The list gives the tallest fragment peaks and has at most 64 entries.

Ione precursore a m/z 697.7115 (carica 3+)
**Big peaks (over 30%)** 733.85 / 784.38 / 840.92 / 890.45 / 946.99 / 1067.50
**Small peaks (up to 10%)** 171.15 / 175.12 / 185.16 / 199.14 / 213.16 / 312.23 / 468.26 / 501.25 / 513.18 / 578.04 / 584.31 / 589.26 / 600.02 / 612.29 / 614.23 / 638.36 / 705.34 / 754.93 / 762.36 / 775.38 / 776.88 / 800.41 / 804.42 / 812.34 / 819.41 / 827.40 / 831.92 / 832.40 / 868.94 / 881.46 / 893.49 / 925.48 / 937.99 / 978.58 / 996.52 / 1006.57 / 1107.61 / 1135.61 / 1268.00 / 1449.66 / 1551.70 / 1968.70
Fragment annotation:
175.12 y1 +R
1067.50 y10
705.34 y12^2 +WR
733.85 y13^2 +G
784.38 y14^2 +T
840.92 y15^2 +L
890.45 y16^2 +V
946.99 y17^2 +I
996.52 y18^2 +V
199.14 b2 +VV
312.23 b3 +I
893.49 b17^2
775.38 y14-18^2
831.92 y15-18^2
832.40 y15-17^2
937.99 y17-18^2
171.15 a2
185.16 VI-28 internal
213.16 VI internal
Peptide call: VVIVLTGWRPGSGFTNTMR (0.99)
Molecular formula: C94H151N27O25S | Precursor error: +1.5 ppm | Explained intensity: 82% | Protein match: Pyruvate kinase PKM (Pkm, P52480) | Precursor neutral mass: 2090.113 Da | Residues the ladder does not order: W8-R9, P10-T17

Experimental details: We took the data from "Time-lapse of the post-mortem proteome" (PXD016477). Sample: Mus musculus. Dentaries cleaned, crushed, HCl-demineralised; pellet resuspended in ammonium bicarbonate/DTT/urea, trypsin digested; nano-LC C18 120 min gradient on Q Exactive, DDA top-10, label-free spectral counting. Recorded for this sample: strain: CBB6F1; material: mandible (dentary); genotype: wild type; treatment: post-mortem at 21 °C; time: 24 h post-mortem. The sample was digested using trypsin. The peptides were measured on Q Exactive.